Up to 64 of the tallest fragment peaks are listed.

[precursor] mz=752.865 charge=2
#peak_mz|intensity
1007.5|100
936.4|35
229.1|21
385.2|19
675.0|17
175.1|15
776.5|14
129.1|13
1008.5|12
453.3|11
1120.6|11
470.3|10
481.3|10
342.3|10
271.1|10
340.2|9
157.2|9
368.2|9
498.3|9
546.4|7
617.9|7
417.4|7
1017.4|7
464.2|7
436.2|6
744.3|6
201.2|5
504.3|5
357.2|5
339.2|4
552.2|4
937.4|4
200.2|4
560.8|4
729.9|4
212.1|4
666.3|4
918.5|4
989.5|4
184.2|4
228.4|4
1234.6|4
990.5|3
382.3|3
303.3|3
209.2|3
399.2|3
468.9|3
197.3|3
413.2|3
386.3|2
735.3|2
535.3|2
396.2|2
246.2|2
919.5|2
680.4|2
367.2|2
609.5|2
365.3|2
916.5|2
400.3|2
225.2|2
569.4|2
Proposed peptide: GVNNIAC(cam)TEENKR
Confidence in the match: 0.99
Mods: carbamidomethylation on C7; Calculated mass: 1503.7100 Da; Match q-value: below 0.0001; Observed mass: 1503.715 Da; Order not shown by the fragments: G1-V2, T8-E9
Peak assignments: 129.1: a2, 157.2: b2, 175.1: y1, 271.1: b3, 303.3: y2, 357.2: a4, 367.2: b4-H2O, 368.2: b4-NH3, 385.2: b4, 386.3: b4 M+1, 399.2: y3-H2O, 417.4: y3, 468.9: y7++, 470.3: a5, 481.3: b5-NH3, 498.3: b5, 504.3: y8++, 546.4: y4, 560.8: y9++, 569.4: b6, 617.9: y10++, 675.0: y11++, 776.5: y6, 918.5: y7-H2O, 936.4: y7, 937.4: y7 M+1, 989.5: y8-H2O, 1007.5: y8, 1008.5: y8 M+1, 1120.6: y9, 1234.6: y10

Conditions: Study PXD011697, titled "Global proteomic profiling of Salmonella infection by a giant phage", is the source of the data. Sample source (organism): Salmonella phage SPN3US. Experimental condition: material: cells; medium: M9CA medium with glucose. Proteolysis was carried out with trypsin. The measurements were made on Orbitrap Fusion Lumos. Low-resolution MS/MS; allow 0.5 m/z on fragment masses.